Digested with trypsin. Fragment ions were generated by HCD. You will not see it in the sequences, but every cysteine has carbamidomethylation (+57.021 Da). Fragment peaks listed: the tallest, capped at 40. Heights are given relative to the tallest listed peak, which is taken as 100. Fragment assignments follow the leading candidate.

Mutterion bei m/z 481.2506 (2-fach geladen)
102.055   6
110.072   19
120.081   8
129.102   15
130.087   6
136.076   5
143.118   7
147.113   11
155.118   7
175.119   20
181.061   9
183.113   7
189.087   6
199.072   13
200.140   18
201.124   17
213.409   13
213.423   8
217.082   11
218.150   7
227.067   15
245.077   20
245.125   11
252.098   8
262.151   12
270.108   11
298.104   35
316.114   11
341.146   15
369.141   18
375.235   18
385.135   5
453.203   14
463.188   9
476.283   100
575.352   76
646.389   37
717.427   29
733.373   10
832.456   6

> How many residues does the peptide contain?
9 amino acid residues.

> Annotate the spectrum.
y1 +R: 175.119
y2 +S: 262.151
y3 +I: 375.235
y5 +LS: 575.352
y6 +A: 646.389
y7 +A: 717.427
y8 +D: 832.456
b2 +ED: 245.077
b3 +A: 316.114
y2-NH3: 245.125
b2-H2O: 227.067
b3-H2O: 298.104
b4-H2O: 369.141
a1: 102.055
a2: 217.082
internal LS-H2O: 183.113
internal LS: 201.124

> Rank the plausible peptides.
1. EDAALSISR - firm

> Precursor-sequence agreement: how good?
The calculated m/z equals 481.2511; accordingly, the error equals -1.0 ppm.

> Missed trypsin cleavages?
The peptide contains none.

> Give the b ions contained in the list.
b2 and b3.